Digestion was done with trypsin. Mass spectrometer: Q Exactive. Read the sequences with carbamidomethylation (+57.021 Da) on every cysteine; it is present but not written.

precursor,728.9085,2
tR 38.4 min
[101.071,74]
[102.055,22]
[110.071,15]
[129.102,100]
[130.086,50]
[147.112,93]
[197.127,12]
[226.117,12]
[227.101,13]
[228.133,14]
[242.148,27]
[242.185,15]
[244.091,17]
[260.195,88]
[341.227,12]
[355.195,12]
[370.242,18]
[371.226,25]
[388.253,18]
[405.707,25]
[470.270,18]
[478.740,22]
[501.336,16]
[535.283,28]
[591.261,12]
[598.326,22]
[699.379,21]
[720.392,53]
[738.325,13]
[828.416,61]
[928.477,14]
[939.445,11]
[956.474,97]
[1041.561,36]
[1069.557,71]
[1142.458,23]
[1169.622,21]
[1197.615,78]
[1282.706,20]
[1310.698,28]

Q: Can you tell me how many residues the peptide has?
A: Length: 12 residues.

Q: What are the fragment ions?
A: y1 147.11, y2 260.20, y3 388.25, y4 501.34, b3 341.23, b4 470.27, b5 598.33, b6 699.38, b7 828.42, b8 956.47, b8++ 478.74, b9 1069.56, b9++ 535.28, b10 1197.62, b11 1310.70, y1-H2O 129.10, y1-NH3 130.09, y2-H2O 242.19, y3-H2O 370.24, y3-NH3 371.23, b7-H2O++ 405.71, b8-NH3 939.45, a8 928.48, a9 1041.56, a10 1169.62, a11 1282.71, precursor-NH3++ 720.39, int(QL) 242.15, immonium Q 101.07, immonium E 102.06

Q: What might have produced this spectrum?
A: RAIEQTEQLQLK
Assignment confidence: 0.99
Could also be: none close

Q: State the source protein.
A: Myosin tail domain-containing protein (LOC115593208, A0A671VLB5), residues 893 to 904.

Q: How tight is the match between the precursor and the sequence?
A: Compared with the calculated m/z (728.9095), the error amounts to -1.4 ppm.

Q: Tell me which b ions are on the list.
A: b3, b4, b5, b6, b7, b8, b9, b10 and b11.

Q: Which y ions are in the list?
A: y1, y2, y3 and y4.